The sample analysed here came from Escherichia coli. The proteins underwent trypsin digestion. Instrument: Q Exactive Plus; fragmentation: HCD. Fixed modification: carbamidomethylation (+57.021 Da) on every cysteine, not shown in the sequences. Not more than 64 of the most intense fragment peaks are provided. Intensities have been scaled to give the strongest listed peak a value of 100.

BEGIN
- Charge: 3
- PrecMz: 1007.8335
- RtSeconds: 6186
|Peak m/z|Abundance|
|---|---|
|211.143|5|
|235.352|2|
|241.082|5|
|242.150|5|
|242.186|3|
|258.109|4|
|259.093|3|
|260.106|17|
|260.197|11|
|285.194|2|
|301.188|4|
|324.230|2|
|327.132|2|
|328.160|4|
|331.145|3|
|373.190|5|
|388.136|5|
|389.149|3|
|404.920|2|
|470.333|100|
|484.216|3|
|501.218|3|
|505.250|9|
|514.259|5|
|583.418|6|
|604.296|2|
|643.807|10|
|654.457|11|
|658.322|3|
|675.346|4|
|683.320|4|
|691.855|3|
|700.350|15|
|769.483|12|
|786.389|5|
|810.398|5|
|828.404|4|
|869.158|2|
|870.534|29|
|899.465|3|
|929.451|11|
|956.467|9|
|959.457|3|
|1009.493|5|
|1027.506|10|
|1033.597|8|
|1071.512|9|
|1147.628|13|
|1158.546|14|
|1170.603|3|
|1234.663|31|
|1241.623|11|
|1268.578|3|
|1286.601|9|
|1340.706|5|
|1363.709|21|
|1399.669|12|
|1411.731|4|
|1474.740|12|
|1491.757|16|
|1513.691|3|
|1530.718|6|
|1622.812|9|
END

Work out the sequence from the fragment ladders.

The uncharged mass of the precursor at m/z 1007.8335 (3+) is 3020.479 Da.

For the y series, read from the C-terminus and start from water plus a proton (19.018):
y2 260.197: +241.179 = a gap that could be K + L/I
y4 470.333: +210.136 = a gap that could be L/I + P
y5 583.418: +113.085 = L/I
y6 654.457: +71.039 = A
y7 769.483: +115.026 = D
y8 870.534: +101.051 = T
y9 1033.597: +163.063 = Y
y10 1147.628: +114.031 = N
y11 1234.663: +87.035 = S
y12 1363.709: +129.046 = E
y13 1491.757: +128.048 = Q
y14 1622.812: +131.055 = M
Taking the last y ion from MH+ leaves 1398.67 = a stretch that the mass alone does not identify

b ladder, read from the N-terminal end, beginning with a proton (1.007):
b2 259.093: +258.086 = tentatively E + E
b3 388.136: +129.043 = E
b4 501.218: +113.082 = L/I
b6 700.350: +199.132 = a gap that could be A + K
b7 828.404: +128.054 = Q
b8 956.467: +128.063 = Q
b9 1027.506: +71.039 = A
b10 1158.546: +131.040 = M
b11 1286.601: +128.055 = Q
b13 1530.718: +244.117 = a gap that could be F + P, or L/I + M

From b 1286.601, y 1622.812 and the neutral mass: 113.08 = L/I

The steps fix (258.086 Da)EL(199.132 Da)QQAMQLMQESNYTDAL(210.136 Da)(241.179 Da), where a mass stands for residues that they leave open. L stands for leucine or isoleucine, which have the same mass.

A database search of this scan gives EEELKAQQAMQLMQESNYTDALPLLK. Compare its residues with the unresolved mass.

EE accounts for the 258.086 gap (calc. 258.085).
KA accounts for the 199.132 gap (calc. 199.132).
PL accounts for the 210.136 gap (calc. 210.137).
LK accounts for the 241.179 gap (calc. 241.179).
Its calculated mass is 3020.483 Da, and the precursor gives 3020.479.

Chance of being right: 99%
Peaks accounted for: 211.143 int. LP, 241.082 b2-H2O, 242.150 int. QL, 242.186 y2-H2O, 258.109 int. QE, 259.093 b2, 260.106 int. MQ, 260.197 y2, 324.230 int. LPL, 328.160 int. AQQ, 331.145 int. QAM, 373.190 int. MQL, 388.136 b3, 389.149 int. MQE, 470.333 y4, 501.218 b4, 505.250 b9-H2O^2, 514.259 b9^2, 583.418 y5, 643.807 b11^2, 654.457 y6, 683.320 b6-NH3, 700.350 b6, 769.483 y7, 810.398 b7-H2O, 828.404 b7, 870.534 y8, 956.467 b8, 1009.493 b9-H2O, 1027.506 b9, 1033.597 y9, 1147.628 y10, 1158.546 b10, 1234.663 y11, 1268.578 b11-H2O, 1286.601 b11, 1363.709 y12, 1474.740 y13-NH3, 1491.757 y13, 1513.691 b13-NH3, 1530.718 b13, 1622.812 y14